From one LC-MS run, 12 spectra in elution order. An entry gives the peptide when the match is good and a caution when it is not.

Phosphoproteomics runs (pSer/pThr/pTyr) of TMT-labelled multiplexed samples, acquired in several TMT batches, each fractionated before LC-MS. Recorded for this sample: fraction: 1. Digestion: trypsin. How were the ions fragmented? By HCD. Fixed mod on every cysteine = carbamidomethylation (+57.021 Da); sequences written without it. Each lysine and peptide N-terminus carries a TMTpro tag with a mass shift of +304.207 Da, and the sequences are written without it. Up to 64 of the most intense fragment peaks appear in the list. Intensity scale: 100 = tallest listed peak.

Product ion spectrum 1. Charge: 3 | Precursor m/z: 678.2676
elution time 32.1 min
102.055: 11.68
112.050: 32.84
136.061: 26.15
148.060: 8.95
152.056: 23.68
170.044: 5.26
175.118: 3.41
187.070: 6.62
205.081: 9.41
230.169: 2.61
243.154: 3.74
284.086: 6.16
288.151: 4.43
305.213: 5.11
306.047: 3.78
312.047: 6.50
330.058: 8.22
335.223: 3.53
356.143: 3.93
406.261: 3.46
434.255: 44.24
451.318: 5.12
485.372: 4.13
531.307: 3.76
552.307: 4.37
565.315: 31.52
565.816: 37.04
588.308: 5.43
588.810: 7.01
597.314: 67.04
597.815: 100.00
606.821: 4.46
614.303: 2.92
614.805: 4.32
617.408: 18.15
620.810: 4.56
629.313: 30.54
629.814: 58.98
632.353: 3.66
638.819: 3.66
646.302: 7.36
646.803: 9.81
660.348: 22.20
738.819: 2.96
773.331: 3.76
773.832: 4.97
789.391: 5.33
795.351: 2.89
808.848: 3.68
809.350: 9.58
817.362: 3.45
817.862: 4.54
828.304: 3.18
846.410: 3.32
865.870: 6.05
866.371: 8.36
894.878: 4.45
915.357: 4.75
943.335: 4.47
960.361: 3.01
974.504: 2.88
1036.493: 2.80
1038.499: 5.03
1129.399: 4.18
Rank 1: EPEEGEDDRDS[Phospho]ANGE
Estimated probability: 0.99
Lower-ranked matches: none
Elemental formula: C70[13C]7H119N20[15N]2O40P
Calculated monoisotopic mass: 2031.7867 Da
Mass error: -2.8 ppm
Bonds covered: 8 of 14
Residues the ladder does not order: E6-D10, S11-N13
Marked peaks: imm(E) at 102.055, y1 at 148.060, y2-H2O at 187.070, y2 at 205.081, whole tag at 305.213, a1 at 406.261, b1 at 434.255, b2 at 531.307, a3 at 632.353, b3 at 660.348, b10++ at 738.819, b11-H3PO4++ at 773.331, b11-H3PO4++ 13C at 773.832, b4 at 789.391, b12-H3PO4++ at 808.848, b5 at 846.410, b13-H3PO4++ at 865.870, b13-H3PO4++ 13C at 866.371, y9-H3PO4 at 960.361

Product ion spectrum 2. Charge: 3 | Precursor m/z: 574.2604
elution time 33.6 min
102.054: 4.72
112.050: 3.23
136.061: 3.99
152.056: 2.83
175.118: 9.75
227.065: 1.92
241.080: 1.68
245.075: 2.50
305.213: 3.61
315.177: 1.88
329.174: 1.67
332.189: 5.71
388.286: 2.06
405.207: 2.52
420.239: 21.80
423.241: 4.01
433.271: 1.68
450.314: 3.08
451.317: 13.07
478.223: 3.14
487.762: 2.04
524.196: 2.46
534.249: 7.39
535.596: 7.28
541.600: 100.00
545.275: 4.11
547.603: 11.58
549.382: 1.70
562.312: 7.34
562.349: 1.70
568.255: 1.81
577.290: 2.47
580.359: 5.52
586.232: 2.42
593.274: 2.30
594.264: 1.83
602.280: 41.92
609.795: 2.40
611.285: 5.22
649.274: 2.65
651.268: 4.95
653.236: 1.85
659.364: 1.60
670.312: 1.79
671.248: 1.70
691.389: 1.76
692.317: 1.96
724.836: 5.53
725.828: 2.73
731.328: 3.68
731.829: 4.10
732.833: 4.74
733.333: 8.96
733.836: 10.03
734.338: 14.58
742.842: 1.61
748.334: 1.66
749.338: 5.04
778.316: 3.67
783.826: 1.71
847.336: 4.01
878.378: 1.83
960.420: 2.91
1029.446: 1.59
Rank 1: DSRIS[Phospho]EDETER
Estimated probability: 0.99
Lower-ranked matches: none
Elemental formula: C59[13C]7H111N18[15N]2O31P
Calculated monoisotopic mass: 1719.7637 Da
Mass error: -2.5 ppm
Bonds covered: 7 of 10
Residues the ladder does not order: S2-R3, I4-S5, T9-E10
Marked peaks: imm(E) at 102.054, y1 at 175.118, int(ED-H2O) at 227.065, int(ED) at 245.075, whole tag at 305.213, b3++ at 332.189, y3 at 405.207, b1 at 420.239, b5-H3PO4++ at 423.241, b6-H3PO4++ at 487.762, y4 at 534.249, p-H3PO4+++ at 541.600, b7-H3PO4++ at 545.275, p-H2O+++ at 568.255, b7++ at 594.264, y10-H3PO4++ at 602.280, b8-H3PO4++ at 609.795, y5 at 649.274, y10++ at 651.268, b10-H3PO4++ at 724.836, y6 at 778.316, y7-H3PO4 at 847.336, y8-H3PO4 at 960.420

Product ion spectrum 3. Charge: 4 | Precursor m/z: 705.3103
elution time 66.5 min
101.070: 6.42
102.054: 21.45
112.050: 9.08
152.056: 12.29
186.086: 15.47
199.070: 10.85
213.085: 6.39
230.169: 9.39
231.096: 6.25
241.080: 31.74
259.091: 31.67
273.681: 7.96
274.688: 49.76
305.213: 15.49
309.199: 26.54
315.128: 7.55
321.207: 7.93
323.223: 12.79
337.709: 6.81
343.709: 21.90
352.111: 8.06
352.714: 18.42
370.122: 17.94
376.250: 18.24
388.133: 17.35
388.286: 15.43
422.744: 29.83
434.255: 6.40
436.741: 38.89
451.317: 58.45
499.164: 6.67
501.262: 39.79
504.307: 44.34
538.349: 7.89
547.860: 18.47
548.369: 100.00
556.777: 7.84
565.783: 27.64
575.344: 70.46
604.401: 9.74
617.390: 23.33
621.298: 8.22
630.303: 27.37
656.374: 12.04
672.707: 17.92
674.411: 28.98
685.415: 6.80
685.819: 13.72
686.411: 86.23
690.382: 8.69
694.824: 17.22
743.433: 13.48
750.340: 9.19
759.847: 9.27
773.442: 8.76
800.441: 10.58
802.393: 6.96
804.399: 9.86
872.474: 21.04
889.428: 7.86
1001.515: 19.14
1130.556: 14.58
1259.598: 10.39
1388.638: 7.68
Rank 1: AQAVS[Phospho]EEEEEEEGQSSS[Phospho]PK
Estimated probability: 0.98
Lower-ranked matches: none
Elemental formula: C97[13C]14H180N24[15N]4O52P2
Calculated monoisotopic mass: 2817.2128 Da
Mass error: -0.2 ppm
Bonds covered: 8 of 18
Residues the ladder does not order: S5-Q14, S16-S17
Marked peaks: imm(Q) at 101.070, imm(E) at 102.054, int(GQ) at 186.086, int(EE-CO) at 231.096, int(EE-H2O) at 241.080, int(EE) at 259.091, y2++ at 274.688, whole tag at 305.213, y3-H3PO4++ at 309.199, int(EGQ) at 315.128, y4-H3PO4++ at 352.714, int(EEE-H2O) at 370.122, b1 at 376.250, int(EEE) at 388.133, y1 at 451.317, b2 at 504.307, y2 at 548.369, b3 at 575.344, y3-H3PO4 at 617.390, b4 at 674.411, b5-H3PO4 at 743.433, y4 at 802.393, b6-H3PO4 at 872.474, y5 at 889.428, b7-H3PO4 at 1001.515, b8-H3PO4 at 1130.556, b9-H3PO4 at 1259.598, b10-H3PO4 at 1388.638

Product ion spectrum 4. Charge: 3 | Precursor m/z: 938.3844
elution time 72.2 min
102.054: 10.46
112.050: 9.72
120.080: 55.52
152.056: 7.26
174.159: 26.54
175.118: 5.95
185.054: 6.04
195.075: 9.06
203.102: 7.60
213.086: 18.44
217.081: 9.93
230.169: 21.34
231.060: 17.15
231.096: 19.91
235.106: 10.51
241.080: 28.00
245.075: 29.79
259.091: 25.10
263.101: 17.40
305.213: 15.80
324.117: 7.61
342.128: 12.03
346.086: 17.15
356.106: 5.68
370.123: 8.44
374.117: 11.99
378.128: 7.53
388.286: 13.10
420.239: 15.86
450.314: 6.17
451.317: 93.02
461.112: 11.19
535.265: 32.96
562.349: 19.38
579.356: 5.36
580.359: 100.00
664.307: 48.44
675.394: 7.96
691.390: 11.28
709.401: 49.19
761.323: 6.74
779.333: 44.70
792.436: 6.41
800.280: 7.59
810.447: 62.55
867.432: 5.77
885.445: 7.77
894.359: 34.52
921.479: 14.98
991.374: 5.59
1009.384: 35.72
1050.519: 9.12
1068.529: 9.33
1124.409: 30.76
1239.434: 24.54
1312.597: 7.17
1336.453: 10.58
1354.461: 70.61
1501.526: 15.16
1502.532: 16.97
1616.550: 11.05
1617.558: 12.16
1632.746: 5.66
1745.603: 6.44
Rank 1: DDEDDDDDDFDEEETEEK
Estimated probability: 0.99
Lower-ranked matches: none
Elemental formula: C101[13C]14H167N21[15N]4O56
Calculated monoisotopic mass: 2812.1340 Da
Mass error: -0.9 ppm
Bonds covered: 16 of 17
Residues the ladder does not order: none
Marked peaks: imm(E) at 102.054, imm(F) at 120.080, int(ET-CO) at 203.102, int(ET-H2O) at 213.086, int(DE-CO) at 217.081, int(DD) at 231.060, int(ET) at 231.096, int(DF-CO) at 235.106, int(EE-H2O) at 241.080, int(DE) at 245.075, int(EE) at 259.091, int(DF) at 263.101, whole tag at 305.213, int(DDD) at 346.086, int(DEE-H2O) at 356.106, int(DEE) at 374.117, int(DDF) at 378.128, b1 at 420.239, y1 at 451.317, int(DDDD) at 461.112, b2 at 535.265, y2-H2O at 562.349, y2 at 580.359, b3 at 664.307, y3-H2O at 691.390, y3 at 709.401, b4-H2O at 761.323, b4 at 779.333, y4-H2O at 792.436, y4 at 810.447, b5 at 894.359, y5-H2O at 921.479, b6-H2O at 991.374, b6 at 1009.384, y6-H2O at 1050.519, y6 at 1068.529, b7 at 1124.409, b8 at 1239.434, y8 at 1312.597, b9-H2O at 1336.453, b9 at 1354.461, b10 at 1501.526, b10 13C at 1502.532, b11 at 1616.550, b11 13C at 1617.558, b12 at 1745.603

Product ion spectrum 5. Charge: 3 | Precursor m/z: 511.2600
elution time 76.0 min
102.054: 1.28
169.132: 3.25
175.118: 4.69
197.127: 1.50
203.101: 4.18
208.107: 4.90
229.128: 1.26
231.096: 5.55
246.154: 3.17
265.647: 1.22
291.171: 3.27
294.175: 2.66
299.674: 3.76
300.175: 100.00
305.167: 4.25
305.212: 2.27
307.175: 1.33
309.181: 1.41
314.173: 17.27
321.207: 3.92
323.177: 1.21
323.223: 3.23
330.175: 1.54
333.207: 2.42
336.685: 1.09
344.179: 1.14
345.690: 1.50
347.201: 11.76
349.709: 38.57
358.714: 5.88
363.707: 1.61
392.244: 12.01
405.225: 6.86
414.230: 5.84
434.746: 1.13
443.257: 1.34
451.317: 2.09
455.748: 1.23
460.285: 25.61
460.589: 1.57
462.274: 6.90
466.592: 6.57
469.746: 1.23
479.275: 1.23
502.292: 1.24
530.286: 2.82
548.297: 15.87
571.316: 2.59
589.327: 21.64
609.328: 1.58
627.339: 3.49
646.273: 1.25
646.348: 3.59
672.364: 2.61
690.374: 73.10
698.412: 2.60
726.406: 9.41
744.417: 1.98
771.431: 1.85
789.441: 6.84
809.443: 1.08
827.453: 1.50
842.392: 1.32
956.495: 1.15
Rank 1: SSS[Phospho]PVTELTAR
Estimated probability: 0.98
Lower-ranked matches: none
Elemental formula: C55[13C]7H108N15[15N]2O25P
Calculated monoisotopic mass: 1530.7615 Da
Mass error: -2.2 ppm
Bonds covered: 10 of 10
Residues the ladder does not order: none
Marked peaks: imm(E) at 102.054, int(PV-CO) at 169.132, y1 at 175.118, int(PV) at 197.127, int(TE-CO) at 203.101, y2-NH3 at 229.128, int(TE) at 231.096, y2 at 246.154, whole tag at 305.212, y3-NH3 at 330.175, y6-H2O++ at 336.685, int(TEL) at 344.179, y6++ at 345.690, y3 at 347.201, b1 at 392.244, y8-H2O++ at 434.746, y4-NH3 at 443.257, y4 at 460.285, b2 at 479.275, b3-H3PO4 at 548.297, y5-H2O at 571.316, y5 at 589.327, b3 at 646.273, y6-H2O at 672.364, y6 at 690.374, b5-H3PO4 at 744.417, y7-H2O at 771.431, y7 at 789.441, b5 at 842.392

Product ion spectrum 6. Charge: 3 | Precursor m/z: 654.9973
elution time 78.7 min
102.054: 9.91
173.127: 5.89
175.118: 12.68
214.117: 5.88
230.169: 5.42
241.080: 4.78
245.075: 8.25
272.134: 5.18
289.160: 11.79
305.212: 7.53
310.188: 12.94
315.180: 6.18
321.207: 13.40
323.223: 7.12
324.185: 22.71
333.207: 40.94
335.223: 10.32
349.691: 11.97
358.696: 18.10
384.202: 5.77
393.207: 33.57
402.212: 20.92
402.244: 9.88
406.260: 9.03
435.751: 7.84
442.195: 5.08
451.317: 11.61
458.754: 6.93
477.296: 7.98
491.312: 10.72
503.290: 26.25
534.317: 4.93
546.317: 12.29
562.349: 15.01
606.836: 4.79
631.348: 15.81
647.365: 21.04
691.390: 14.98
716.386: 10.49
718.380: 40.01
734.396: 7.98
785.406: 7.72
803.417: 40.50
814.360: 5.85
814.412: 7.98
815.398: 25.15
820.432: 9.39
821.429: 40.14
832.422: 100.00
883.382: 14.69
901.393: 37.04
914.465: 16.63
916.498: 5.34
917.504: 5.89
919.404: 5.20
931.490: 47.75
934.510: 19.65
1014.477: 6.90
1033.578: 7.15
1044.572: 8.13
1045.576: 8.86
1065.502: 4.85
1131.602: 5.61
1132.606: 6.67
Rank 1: TAS[Phospho]TSSLVNSQTLNR
Estimated probability: 0.95
Lower-ranked matches: none
Elemental formula: C71[13C]7H137N22[15N]2O32P
Calculated monoisotopic mass: 1961.9744 Da
Mass error: -2.2 ppm
Bonds covered: 12 of 14
Residues the ladder does not order: S3-S5
Marked peaks: y1 at 175.118, int(VN) at 214.117, y2-NH3 at 272.134, y2 at 289.160, whole tag at 305.212, y3 at 402.244, b1 at 406.260, b2 at 477.296, y4 at 503.290, b3-H3PO4 at 546.317, y5 at 631.348, b4-H3PO4 at 647.365, y6 at 718.380, b5-H3PO4 at 734.396, b5-H2O at 814.360, y7-H2O at 814.412, y7-NH3 at 815.398, b6-H3PO4 at 821.429, y7 at 832.422, b6-H2O at 901.393, y8-NH3 at 914.465, b6 at 919.404, y8 at 931.490, b7-H3PO4 at 934.510, b7-H2O at 1014.477, b8-H3PO4 at 1033.578, y9 at 1044.572, y9 13C at 1045.576, y10 at 1131.602, y10 13C at 1132.606

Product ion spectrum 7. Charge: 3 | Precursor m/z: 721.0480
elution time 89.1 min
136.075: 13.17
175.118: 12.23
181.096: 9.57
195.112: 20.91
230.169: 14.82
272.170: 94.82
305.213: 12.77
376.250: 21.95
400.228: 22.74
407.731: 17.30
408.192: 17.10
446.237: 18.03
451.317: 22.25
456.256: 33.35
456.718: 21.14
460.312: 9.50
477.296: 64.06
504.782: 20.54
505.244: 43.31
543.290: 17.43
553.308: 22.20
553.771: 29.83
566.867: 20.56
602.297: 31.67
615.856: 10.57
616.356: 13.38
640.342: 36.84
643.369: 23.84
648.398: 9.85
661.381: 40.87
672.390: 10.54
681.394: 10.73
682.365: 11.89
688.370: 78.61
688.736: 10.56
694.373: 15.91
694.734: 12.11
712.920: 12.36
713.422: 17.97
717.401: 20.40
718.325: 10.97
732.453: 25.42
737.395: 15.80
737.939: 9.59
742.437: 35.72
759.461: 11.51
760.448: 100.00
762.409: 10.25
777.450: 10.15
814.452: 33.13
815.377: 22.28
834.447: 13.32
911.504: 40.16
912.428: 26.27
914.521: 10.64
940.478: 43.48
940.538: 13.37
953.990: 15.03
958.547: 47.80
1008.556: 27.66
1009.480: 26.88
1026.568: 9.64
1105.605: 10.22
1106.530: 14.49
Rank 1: ATPSVPTPPPPPPPAT[Phospho]PR
Estimated probability: 0.95
Lower-ranked matches: none
Elemental formula: C90[13C]7H155N22[15N]2O29P
Calculated monoisotopic mass: 2160.1305 Da
Mass error: -3.8 ppm
Bonds covered: 12 of 17
Residues the ladder does not order: P3-S4, P6-T7, P13-T16
Marked peaks: y1 at 175.118, int(PP) at 195.112, y2 at 272.170, whole tag at 305.213, b1 at 376.250, y8-H3PO4++ at 407.731, y7++ at 408.192, y9-H3PO4++ at 456.256, y8++ at 456.718, b2 at 477.296, y10-H3PO4++ at 504.782, y9++ at 505.244, y11-H3PO4++ at 553.308, y10++ at 553.771, y11++ at 602.297, b4-H2O at 643.369, b4 at 661.381, y7-H3PO4 at 717.401, y6 at 718.325, a5 at 732.453, b5-H2O at 742.437, b5 at 760.448, y8-H3PO4 at 814.452, y7 at 815.377, y9-H3PO4 at 911.504, y8 at 912.428, b7-H2O at 940.538, b7 at 958.547, y10-H3PO4 at 1008.556, y9 at 1009.480, y11-H3PO4 at 1105.605, y10 at 1106.530

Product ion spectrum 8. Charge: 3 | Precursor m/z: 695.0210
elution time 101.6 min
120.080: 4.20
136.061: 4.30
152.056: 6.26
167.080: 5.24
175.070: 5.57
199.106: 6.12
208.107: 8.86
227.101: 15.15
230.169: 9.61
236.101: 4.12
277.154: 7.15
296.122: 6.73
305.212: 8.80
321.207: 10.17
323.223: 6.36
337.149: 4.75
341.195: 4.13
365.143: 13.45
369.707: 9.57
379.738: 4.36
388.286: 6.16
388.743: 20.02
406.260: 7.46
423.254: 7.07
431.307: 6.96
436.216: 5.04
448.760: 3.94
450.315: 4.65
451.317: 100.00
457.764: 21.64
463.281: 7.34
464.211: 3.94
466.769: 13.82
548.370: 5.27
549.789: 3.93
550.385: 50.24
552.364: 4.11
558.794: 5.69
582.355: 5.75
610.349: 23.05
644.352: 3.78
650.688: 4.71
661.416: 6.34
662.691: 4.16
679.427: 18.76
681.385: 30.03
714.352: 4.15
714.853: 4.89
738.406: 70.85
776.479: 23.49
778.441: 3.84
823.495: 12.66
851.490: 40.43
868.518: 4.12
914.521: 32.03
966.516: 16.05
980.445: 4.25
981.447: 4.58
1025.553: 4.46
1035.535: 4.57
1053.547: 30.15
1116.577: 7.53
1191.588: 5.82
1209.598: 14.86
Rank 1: TGFAGIDSSS[Phospho]PEVK
Estimated probability: 0.98
Lower-ranked matches: none
Elemental formula: C76[13C]14H146N17[15N]4O32P
Calculated monoisotopic mass: 2082.0531 Da
Mass error: -5.7 ppm
Bonds covered: 12 of 13
Residues the ladder does not order: S9-S10
Marked peaks: imm(F) at 120.080, int(SS) at 175.070, int(PE-CO) at 199.106, int(PE) at 227.101, whole tag at 305.212, y4-H2O++ at 379.738, y4++ at 388.743, b1 at 406.260, y5-H3PO4++ at 423.254, y1 at 451.317, b2 at 463.281, y6-H3PO4++ at 466.769, y2 at 550.385, a3 at 582.355, b3 at 610.349, y3-H2O at 661.416, y3 at 679.427, b4 at 681.385, b5 at 738.406, y4 at 776.479, a6 at 823.495, b6 at 851.490, b7 at 966.516, a8 at 1025.553, b8-H2O at 1035.535, b8 at 1053.547, b10-H3PO4 at 1209.598

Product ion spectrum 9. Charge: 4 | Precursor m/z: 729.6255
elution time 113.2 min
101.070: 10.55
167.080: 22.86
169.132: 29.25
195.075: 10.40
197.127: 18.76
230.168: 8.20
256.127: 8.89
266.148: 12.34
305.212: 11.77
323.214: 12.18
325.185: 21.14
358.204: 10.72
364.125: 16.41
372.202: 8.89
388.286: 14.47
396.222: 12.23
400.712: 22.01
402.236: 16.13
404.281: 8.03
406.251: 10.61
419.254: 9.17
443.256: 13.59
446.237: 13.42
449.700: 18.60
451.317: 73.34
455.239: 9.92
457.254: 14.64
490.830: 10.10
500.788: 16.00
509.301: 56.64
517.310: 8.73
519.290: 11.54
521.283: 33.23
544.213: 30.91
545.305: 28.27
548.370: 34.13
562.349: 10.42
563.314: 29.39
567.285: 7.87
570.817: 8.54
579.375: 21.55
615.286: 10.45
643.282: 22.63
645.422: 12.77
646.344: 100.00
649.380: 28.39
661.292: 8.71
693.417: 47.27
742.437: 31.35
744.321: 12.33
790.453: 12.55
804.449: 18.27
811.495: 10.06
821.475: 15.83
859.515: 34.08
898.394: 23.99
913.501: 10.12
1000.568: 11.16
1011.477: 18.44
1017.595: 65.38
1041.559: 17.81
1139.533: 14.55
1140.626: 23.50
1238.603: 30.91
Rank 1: NSGT[Phospho]PGLQVPVS[Phospho]PTVPVQNQK
Estimated probability: 0.55
Lower-ranked matches: NS[Phospho]GTPGLQVPVS[Phospho]PTVPVQNQK (prob. 0.35)
Same sequence; the site is what is uncertain.
Marked peaks, taking the likeliest candidate: imm(Q) at 101.070, int(VP-CO) at 169.132, int(VP) at 197.127, whole tag at 305.212, int(QVP) at 325.185, int(PVS[Phospho]) at 364.125, int(PGLQ) at 396.222, b1 at 419.254, y1 at 451.317, y6-NH3++ at 500.788, y6++ at 509.301, y2-NH3 at 562.349, int(PVQNQ) at 567.285, y2 at 579.375, b4-H3PO4 at 646.344, int(PVS[Phospho]PTV) at 661.292, y3 at 693.417, b4 at 744.321, y12-H3PO4++ at 790.453, y4-NH3 at 804.449, y4 at 821.475, b6 at 898.394, b7-H3PO4 at 913.501, y6-NH3 at 1000.568, b7 at 1011.477, y6 at 1017.595, b8-H3PO4 at 1041.559, b8 at 1139.533, b9-H3PO4 at 1140.626, b9 at 1238.603

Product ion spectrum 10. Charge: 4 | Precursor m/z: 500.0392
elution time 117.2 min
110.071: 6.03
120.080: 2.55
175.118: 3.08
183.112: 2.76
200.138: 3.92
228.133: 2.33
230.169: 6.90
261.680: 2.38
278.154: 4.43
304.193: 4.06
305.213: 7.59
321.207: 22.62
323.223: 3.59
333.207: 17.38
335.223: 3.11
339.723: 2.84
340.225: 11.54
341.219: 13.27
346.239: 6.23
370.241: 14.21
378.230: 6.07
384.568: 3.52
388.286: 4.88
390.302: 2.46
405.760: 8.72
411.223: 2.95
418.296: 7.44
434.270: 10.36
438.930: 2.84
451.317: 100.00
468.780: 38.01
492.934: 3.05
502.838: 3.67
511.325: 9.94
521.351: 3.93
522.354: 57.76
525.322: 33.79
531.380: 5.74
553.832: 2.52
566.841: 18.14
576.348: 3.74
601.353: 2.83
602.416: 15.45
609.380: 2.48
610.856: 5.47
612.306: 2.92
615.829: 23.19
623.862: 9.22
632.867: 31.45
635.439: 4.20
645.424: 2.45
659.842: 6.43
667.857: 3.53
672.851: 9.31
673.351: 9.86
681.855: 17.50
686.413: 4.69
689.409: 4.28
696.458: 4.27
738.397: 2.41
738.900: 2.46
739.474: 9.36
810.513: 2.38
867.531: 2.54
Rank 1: LIAHAGS[Phospho]LTNLAK
Estimated probability: 0.98
Lower-ranked matches: none
Elemental formula: C74[13C]14H152N19[15N]4O26P
Calculated monoisotopic mass: 1996.1368 Da
Mass error: -4.5 ppm
Bonds covered: 9 of 12
Residues the ladder does not order: S7-N10
Marked peaks: imm(H) at 110.071, int(NL-CO) at 200.138, int(NL) at 228.133, y2++ at 261.680, whole tag at 305.213, b4++ at 370.241, a1 at 390.302, b5++ at 405.760, b1 at 418.296, b6++ at 434.270, y1 at 451.317, b7-H3PO4++ at 468.780, y2 at 522.354, b8-H3PO4++ at 525.322, b2 at 531.380, b3 at 602.416, b9-H2O++ at 615.829, b10-H3PO4++ at 632.867, y3 at 635.439, b10-H2O++ at 672.851, b10-H2O++ 13C at 673.351, b10++ at 681.855, b11-H3PO4++ at 689.409, b11++ at 738.397, b11++ 13C at 738.900, b4 at 739.474, b5 at 810.513, b6 at 867.531

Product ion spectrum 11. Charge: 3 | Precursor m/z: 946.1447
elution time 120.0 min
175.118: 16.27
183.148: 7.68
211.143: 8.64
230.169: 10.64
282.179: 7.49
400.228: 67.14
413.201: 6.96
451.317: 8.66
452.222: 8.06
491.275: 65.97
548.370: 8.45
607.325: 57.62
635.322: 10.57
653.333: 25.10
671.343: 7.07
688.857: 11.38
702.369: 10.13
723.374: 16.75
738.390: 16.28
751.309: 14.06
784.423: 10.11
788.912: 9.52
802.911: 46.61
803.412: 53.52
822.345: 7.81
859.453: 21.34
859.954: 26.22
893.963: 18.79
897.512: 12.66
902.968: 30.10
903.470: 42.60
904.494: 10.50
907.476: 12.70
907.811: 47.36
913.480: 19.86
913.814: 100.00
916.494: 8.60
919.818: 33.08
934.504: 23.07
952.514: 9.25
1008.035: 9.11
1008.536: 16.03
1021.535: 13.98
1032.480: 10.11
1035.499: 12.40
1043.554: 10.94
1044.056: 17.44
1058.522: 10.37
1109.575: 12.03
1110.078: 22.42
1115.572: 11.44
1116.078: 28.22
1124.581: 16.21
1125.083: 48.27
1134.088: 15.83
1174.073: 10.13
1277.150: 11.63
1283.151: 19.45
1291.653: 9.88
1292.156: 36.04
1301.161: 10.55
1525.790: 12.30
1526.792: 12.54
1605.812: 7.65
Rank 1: ADGPRPSLDYVELSPLAPSS[Phospho]PQR
Estimated probability: 0.95
Lower-ranked matches: none
Elemental formula: C115[13C]7H196N31[15N]2O42P
Calculated monoisotopic mass: 2835.4129 Da
Mass error: -0.2 ppm
Bonds covered: 11 of 22
Residues the ladder does not order: A1-D2, G3-D9, P15-L16, P18-S20, P21-Q22
Marked peaks: y1 at 175.118, int(PLA) at 282.179, y3 at 400.228, int(PSLD) at 413.201, b2 at 491.275, b9++ at 607.325, y6-H3PO4 at 653.333, b10++ at 688.857, b11++ at 738.390, y6 at 751.309, b5-NH3 at 784.423, b12++ at 802.911, b12++ 13C at 803.412, y7 at 822.345, b13++ at 859.453, b13++ 13C at 859.954, b14-H2O++ at 893.963, b14++ at 902.968, b14++ 13C at 903.470, p-H3PO4+++ at 913.480, y9-H3PO4 at 934.504, b16++ at 1008.035, b16++ 13C at 1008.536, y10-H3PO4 at 1021.535, y9 at 1032.480, b17++ at 1043.554, b17++ 13C at 1044.056, y21-H3PO4++ at 1124.581, y14-H3PO4 at 1525.790, y14-H3PO4 13C at 1526.792

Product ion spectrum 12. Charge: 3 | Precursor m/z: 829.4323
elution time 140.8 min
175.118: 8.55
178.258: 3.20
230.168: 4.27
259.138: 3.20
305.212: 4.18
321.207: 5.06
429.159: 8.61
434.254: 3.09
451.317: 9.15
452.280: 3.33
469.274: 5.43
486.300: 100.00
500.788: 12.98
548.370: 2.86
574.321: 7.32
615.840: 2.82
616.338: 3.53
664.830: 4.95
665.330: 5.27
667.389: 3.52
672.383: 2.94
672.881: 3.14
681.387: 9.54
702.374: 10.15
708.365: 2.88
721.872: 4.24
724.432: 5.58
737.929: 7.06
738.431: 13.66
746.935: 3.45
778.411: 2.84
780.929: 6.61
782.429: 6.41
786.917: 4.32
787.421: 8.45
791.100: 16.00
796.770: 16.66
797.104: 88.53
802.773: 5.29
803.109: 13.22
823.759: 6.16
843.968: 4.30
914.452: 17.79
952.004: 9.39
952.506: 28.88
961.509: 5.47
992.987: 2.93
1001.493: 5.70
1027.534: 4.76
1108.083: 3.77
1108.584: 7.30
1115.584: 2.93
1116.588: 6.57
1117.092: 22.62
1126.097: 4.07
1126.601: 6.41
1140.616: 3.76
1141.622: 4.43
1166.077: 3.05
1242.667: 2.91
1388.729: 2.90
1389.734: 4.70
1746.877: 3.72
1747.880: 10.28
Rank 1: EVLRES[Phospho]FTLLPDTDPLTR
Estimated probability: 0.95
Lower-ranked matches: none
Elemental formula: C101[13C]7H178N25[15N]2O37P
Calculated monoisotopic mass: 2485.2790 Da
Mass error: -1.6 ppm
Bonds covered: 8 of 17
Residues the ladder does not order: V2-S6, F7-T8, P11-D12, T13-D14, P15-T17
Marked peaks: y1 at 175.118, y2-NH3 at 259.138, whole tag at 305.212, int(PDTD) at 429.159, b1 at 434.254, y4-NH3 at 469.274, y4 at 486.300, b6-H3PO4++ at 500.788, b7-H3PO4++ at 574.321, b8-H2O++ at 664.830, b8-H2O++ 13C at 665.330, b9-H3PO4++ at 681.387, y6 at 702.374, b10-H3PO4++ at 737.929, b10++ at 786.917, p-H3PO4+++ at 796.770, p-NH3+++ at 823.759, b12-H3PO4++ at 843.968, y8 at 914.452, b14-H3PO4++ at 952.004, y9 at 1027.534, y10 at 1140.616, y10 13C at 1141.622, y12 at 1388.729, y12 13C at 1389.734